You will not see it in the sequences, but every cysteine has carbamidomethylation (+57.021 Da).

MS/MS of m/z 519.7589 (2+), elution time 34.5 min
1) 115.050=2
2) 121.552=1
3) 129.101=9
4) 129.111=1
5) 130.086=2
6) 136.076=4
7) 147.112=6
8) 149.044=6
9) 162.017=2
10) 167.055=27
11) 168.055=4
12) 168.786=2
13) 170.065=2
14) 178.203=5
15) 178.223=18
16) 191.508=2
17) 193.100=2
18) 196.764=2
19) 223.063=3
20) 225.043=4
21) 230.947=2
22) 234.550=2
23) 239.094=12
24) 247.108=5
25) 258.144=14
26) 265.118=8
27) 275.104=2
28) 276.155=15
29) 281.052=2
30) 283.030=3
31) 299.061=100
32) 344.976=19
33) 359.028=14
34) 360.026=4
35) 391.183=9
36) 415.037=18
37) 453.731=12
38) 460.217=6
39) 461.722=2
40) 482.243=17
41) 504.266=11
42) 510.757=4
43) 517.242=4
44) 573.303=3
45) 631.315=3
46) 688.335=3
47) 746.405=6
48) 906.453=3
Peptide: EYK[+114.0429]IDEK, 99%
Modified residues: a diglycine remnant of ubiquitin on K3
Calculated monoisotopic mass: 1037.5029 Da
Precursor error: +0.3 ppm
Share of listed intensity explained: 24%
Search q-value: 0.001
Order taken from the database: E1-Y2
Fragment assignments:
1) 115.050=2 "n/a"
2) 121.552=1 "n/a"
3) 129.101=9 "y1-H2O+"
4) 129.111=1 "n/a"
5) 130.086=2 "y1-NH3+"
6) 136.076=4 "immonium Y"
7) 147.112=6 "y1+"
8) 149.044=6 "n/a"
9) 162.017=2 "n/a"
10) 167.055=27 "n/a"
11) 168.055=4 "n/a"
12) 168.786=2 "n/a"
13) 170.065=2 "n/a"
14) 178.203=5 "n/a"
15) 178.223=18 "n/a"
16) 191.508=2 "n/a"
17) 193.100=2 "n/a"
18) 196.764=2 "n/a"
19) 223.063=3 "n/a"
20) 225.043=4 "n/a"
21) 230.947=2 "n/a"
22) 234.550=2 "n/a"
23) 239.094=12 "n/a"
24) 247.108=5 "n/a"
25) 258.144=14 "y2-H2O+"
26) 265.118=8 "a2+"
27) 275.104=2 "b2-H2O+"
28) 276.155=15 "y2+"
29) 281.052=2 "n/a"
30) 283.030=3 "n/a"
31) 299.061=100 "n/a"
32) 344.976=19 "n/a"
33) 359.028=14 "n/a"
34) 360.026=4 "n/a"
35) 391.183=9 "y3+"
36) 415.037=18 "n/a"
37) 453.731=12 "n/a"
38) 460.217=6 "n/a"
39) 461.722=2 "n/a"
40) 482.243=17 "n/a"
41) 504.266=11 "y4+"
42) 510.757=4 "parent-H2O++"
43) 517.242=4 "b3-H2O+"
44) 573.303=3 "n/a"
45) 631.315=3 "b4-NH3+"
46) 688.335=3 "n/a"
47) 746.405=6 "y5+"
48) 906.453=3 "n/a"

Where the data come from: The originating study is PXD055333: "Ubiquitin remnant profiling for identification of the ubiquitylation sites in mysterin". Sample species: Homo sapiens. Experimental condition: strain: HEK293T; material: cells; genotype: mysterin ATPase mutant (K2426A/K2775A) overexpression; extract: K-ε-GG ubiquitin remnant peptide enrichment. Proteolytic enzyme: trypsin. Acquisition details: instrument Orbitrap Fusion Lumos, fragmentation HCD.